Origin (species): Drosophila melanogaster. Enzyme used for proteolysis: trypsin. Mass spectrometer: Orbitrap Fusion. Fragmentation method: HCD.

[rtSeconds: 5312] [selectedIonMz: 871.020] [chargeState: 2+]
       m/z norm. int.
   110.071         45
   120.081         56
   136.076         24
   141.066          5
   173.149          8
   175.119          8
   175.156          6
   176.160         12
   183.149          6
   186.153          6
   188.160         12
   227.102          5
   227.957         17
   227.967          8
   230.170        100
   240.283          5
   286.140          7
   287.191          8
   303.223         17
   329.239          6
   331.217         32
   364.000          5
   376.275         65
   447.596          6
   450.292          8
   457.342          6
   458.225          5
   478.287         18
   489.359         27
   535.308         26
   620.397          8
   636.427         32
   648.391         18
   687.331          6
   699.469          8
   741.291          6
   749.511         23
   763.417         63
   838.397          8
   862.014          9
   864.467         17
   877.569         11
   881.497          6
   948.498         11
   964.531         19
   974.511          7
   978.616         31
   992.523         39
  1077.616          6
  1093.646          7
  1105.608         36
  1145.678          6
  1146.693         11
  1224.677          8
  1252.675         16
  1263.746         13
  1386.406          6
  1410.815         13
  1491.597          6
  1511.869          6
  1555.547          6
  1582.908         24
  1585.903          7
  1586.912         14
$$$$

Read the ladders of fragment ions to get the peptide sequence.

Precursor m/z = 871.020, charge = 2+, neutral mass = 1740.025 Da.

The y ladder begins at 19.018 (water plus a proton) and is read from the C-terminus:
y1 376.275: +357.257 = K(+229.16)
y2 489.359: +113.084 = L/I
y3 636.427: +147.068 = F
y4 749.511: +113.084 = L/I
y5 877.569: +128.058 = Q
y6 978.616: +101.047 = T
y7 1093.646: +115.030 = D
y9 1263.746: +170.100 = possibly A + V, or G + L/I
y10 1410.815: +147.069 = F
Remainder from the last y ion to MH+: 330.22 = T with the terminal +229.16

Series: b; read from: N-terminus; start: a proton (1.007):
b1 331.217: +330.210 = T with the terminal +229.16
b2 478.287: +147.070 = F
b3 535.308: +57.021 = G
b4 648.391: +113.083 = L/I
b5 763.417: +115.026 = D
b6 864.467: +101.050 = T
b7 992.523: +128.056 = Q
b8 1105.608: +113.085 = L/I
b9 1252.675: +147.067 = F
Between the last b ion and the whole peptide (MH+ - H2O): 470.35 = possibly K(+229.16) + L/I

The peptide comes out as [TMT6plex]-TFGLDTQLFLK[TMT6plex], calculated mass 1740.023 Da. The ladders do not distinguish L from I.

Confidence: secure
Assigned peaks: {"F immonium": 120.08, "intact tag": 230.17, "GLD internal": 286.14, "a1": 303.22, "b1": 331.22, "y1": 376.28, "a2": 450.29, "LDTQ internal": 458.23, "b2": 478.29, "y2": 489.36, "b3": 535.31, "a4": 620.40, "y3": 636.43, "b4": 648.39, "y4": 749.51, "b5": 763.42, "prec-H2O²⁺": 862.01, "b6": 864.47, "y5": 877.57, "a7": 964.53, "b7-H2O": 974.51, "y6": 978.62, "b7": 992.52, "a8": 1077.62, "y7": 1093.65, "b8": 1105.61, "a9": 1224.68, "b9": 1252.68, "y9": 1263.75, "y10": 1410.82}